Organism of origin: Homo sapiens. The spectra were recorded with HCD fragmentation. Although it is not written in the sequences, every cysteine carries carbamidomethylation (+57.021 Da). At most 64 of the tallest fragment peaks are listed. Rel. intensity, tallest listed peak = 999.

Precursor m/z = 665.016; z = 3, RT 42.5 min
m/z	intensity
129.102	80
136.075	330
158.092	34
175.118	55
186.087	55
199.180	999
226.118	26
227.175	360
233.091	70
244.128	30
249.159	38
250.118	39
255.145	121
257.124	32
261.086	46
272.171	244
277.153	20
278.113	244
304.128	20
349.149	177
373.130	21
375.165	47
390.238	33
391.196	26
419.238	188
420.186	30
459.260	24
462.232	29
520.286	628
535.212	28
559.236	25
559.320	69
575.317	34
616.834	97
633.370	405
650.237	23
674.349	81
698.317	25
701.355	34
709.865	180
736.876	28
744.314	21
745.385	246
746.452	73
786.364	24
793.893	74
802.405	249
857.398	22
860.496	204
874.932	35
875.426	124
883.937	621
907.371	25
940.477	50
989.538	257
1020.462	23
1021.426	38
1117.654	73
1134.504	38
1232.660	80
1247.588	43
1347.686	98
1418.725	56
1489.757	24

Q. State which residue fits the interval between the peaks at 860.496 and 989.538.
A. The interval measures 129.042 and matches glutamate (E), residue mass 129.043.

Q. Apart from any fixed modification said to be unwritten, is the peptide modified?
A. No, none.

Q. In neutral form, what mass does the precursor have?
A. First m/z − 1.00728, then × 3: 1992.026 Da.

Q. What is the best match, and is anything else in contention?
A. LIYNAADDKENLITFPR
Probability correct: 99%
Competing matches: none

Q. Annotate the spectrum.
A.
m/z 136.075: imm(Y)
m/z 158.092: y1-NH3
m/z 175.118: y1
m/z 186.087: internal NA
m/z 199.180: a2
m/z 227.175: b2
m/z 244.128: internal DK
m/z 249.159: internal IY-CO
m/z 250.118: internal YN-CO
m/z 255.145: y2-NH3
m/z 257.124: internal NAA
m/z 272.171: y2
m/z 277.153: internal IY
m/z 278.113: internal YN
m/z 349.149: internal YNA
m/z 390.238: b3
m/z 391.196: internal IYN
m/z 419.238: y3
m/z 420.186: internal YNAA
m/z 459.260: internal ITFP
m/z 462.232: internal IYNA
m/z 520.286: y4
m/z 559.320: y9^2
m/z 575.317: b5
m/z 616.834: y10^2
m/z 633.370: y5
m/z 674.349: y11^2
m/z 701.355: y12-NH3^2
m/z 709.865: y12^2
m/z 736.876: y13-NH3^2
m/z 745.385: y13^2
m/z 746.452: y6
m/z 793.893: y14-NH3^2
m/z 802.405: y14^2
m/z 860.496: y7
m/z 874.932: y15-H2O^2
m/z 875.426: y15-NH3^2
m/z 883.937: y15^2
m/z 940.477: y16^2
m/z 989.538: y8
m/z 1232.660: y10
m/z 1247.588: b11
m/z 1347.686: y11
m/z 1418.725: y12
m/z 1489.757: y13

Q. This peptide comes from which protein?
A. Acetyl-coenzyme A thioesterase (ACOT12, Q8WYK0), residues 286 to 302.